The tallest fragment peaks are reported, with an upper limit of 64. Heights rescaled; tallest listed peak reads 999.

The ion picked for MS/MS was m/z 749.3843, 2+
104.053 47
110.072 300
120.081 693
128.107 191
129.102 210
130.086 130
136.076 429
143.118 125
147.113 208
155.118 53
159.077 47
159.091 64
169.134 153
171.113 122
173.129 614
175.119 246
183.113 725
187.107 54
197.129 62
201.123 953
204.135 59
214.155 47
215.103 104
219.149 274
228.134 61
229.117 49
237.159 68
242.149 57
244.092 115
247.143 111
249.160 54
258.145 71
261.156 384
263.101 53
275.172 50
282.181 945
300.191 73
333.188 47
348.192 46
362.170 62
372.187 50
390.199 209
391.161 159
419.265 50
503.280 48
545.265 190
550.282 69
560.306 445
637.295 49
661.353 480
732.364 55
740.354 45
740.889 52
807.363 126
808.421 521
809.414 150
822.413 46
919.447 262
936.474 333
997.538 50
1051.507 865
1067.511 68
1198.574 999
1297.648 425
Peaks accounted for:
147.113: y1 +K
204.135: y2 +G
261.156: y3 +G
390.199: y4 +E
503.280: y5 +L
560.306: y6 +G
661.353: y7 +T
808.421: y8 +F
936.474: y9 +Q
1051.507: y10 +D
1198.574: y11 +F
1297.648: y12 +V
201.123: b2 +VT
300.191: b3 +V
129.102: y1-H2O
130.086: y1-NH3
187.107: y2-NH3
372.187: y4-H2O
919.447: y9-NH3
183.113: b2-H2O
282.181: b3-H2O
173.129: a2
143.118: internal-GL-CO
159.077: internal-TG
171.113: internal-GL
219.149: internal-VF-CO
244.092: internal-DQ
247.143: internal-VF
263.101: internal-FD
348.192: internal-TVF
362.170: internal-VFD
391.161: internal-FDQ
120.081: imm. F
Leading candidate: VTVFDQFTGLEGGK
Reliability: 99%
Calculated monoisotopic mass: 1496.7511 Da
Explained intensity: 78%
Backbone bonds with an ion: 12 of 13
Protein match: Phenylalanine--tRNA ligase beta subunit (pheT, A1B4B0)
Residues: 740-753
Order not shown by the fragments: V1-T2

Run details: organism=Paracoccus denitrificans SD1. Cell pellets lysed in detergent with heat and sonication, reduced (TCEP), alkylated (iodoacetamide), SP3 cleanup and tryptic digest, C18 desalting; nanoLC C18 reversed-phase, Orbitrap, data-independent acquisition. Recorded for this sample: material: cells. Proteins were proteolysed with trypsin. Mass spectrometer: Orbitrap Exploris 480. Fragmentation method: HCD.